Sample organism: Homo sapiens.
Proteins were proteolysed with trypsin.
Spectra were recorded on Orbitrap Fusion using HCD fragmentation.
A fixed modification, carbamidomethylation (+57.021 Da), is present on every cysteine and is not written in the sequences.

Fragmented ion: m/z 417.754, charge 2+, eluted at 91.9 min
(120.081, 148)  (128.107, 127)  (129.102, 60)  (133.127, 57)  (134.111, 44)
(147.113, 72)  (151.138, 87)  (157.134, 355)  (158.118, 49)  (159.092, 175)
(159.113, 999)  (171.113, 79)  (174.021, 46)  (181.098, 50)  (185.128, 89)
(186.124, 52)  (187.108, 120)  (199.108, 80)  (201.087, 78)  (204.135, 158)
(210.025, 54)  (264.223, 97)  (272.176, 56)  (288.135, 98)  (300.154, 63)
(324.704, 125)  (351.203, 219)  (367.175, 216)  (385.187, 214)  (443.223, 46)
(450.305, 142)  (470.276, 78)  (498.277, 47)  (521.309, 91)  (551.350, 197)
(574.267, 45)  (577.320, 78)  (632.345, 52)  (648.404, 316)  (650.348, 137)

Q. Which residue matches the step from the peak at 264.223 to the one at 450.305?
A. Gap of 186.082 observed, consistent with residue mass 186.079 for tryptophan (W).

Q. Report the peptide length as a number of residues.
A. Length: 7 residues.

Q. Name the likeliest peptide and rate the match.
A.
#1 SVPTWLK(+4), probability 0.99

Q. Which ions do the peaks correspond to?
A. 151.138 -> y1, 264.223 -> y2, 450.305 -> y3, 551.350 -> y4, 648.404 -> y5, 324.704 -> y5++, 187.108 -> b2, 133.127 -> y1-H2O, 134.111 -> y1-NH3, 159.113 -> a2, 171.113 -> internal PT-CO, 181.098 -> internal PT-H2O, 199.108 -> internal PT, 288.135 -> internal TW, 367.175 -> internal PTW-H2O, 385.187 -> internal PTW, 159.092 -> imm(W)